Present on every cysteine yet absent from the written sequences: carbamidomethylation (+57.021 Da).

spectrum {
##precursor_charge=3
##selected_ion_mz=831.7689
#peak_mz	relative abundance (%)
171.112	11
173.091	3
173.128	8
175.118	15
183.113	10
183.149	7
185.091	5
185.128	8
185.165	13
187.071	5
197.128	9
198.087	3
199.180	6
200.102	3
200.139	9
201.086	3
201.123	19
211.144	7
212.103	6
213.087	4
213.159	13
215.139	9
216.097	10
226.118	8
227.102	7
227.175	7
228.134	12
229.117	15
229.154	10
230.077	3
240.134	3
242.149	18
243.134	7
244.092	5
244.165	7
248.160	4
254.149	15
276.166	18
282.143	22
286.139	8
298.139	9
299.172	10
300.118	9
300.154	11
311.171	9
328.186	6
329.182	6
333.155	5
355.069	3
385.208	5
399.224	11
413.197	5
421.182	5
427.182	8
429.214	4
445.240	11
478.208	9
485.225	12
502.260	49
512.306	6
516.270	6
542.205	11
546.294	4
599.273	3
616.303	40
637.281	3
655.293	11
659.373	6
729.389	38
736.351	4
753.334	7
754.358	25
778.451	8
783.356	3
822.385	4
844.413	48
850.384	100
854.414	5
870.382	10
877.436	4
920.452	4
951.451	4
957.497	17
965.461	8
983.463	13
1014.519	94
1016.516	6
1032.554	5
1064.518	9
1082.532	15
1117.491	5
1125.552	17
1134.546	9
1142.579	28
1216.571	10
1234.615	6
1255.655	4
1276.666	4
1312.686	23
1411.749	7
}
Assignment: LSQPAEEDLVVGLQGLDLNPETR, 99%
Modifications: none; Monoisotopic mass: 2492.2758 Da; Error: +3.6 ppm; Intensity explained: 60%; Bonds covered: 16 of 22; Protein's organism: Mus musculus
Matched peaks:
171.112	internal GL
173.091	internal AE-CO
173.128	a2
175.118	y1
183.113	b2-H2O
185.165	internal LV-CO
198.087	internal SQ-H2O
200.139	internal LN-CO
201.086	internal AE
201.123	b2
212.103	internal NP
213.159	internal LV
216.097	internal SQ
226.118	internal QP
227.102	internal PE
228.134	internal LN
229.117	internal DL
242.149	internal LQ
276.166	y2
286.139	internal GLD
298.139	internal PAE
299.172	internal GLQ
311.171	b3-H2O
328.186	internal DLV
329.182	b3
399.224	internal GLDL
427.182	internal PAEE
502.260	y4
542.205	internal PAEED
599.273	y5-NH3
616.303	y5
655.293	internal PAEEDL
729.389	y6
844.413	y7
870.382	b8
957.497	y8
965.461	b9-H2O
983.463	b9
1014.519	y9
1064.518	b10-H2O
1082.532	b10
1125.552	y10-NH3
1142.579	y10
1255.655	y11
1312.686	y12
1411.749	y13

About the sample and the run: The origin of the sample is Mus musculus. Sample details: strain: NOD; material: pancreatic islets. Digestion protease: trypsin. The instrument in this experiment was timsTOF. Peaks come from MaxQuant's processed lists, in which most multiply charged fragments are given as 1+.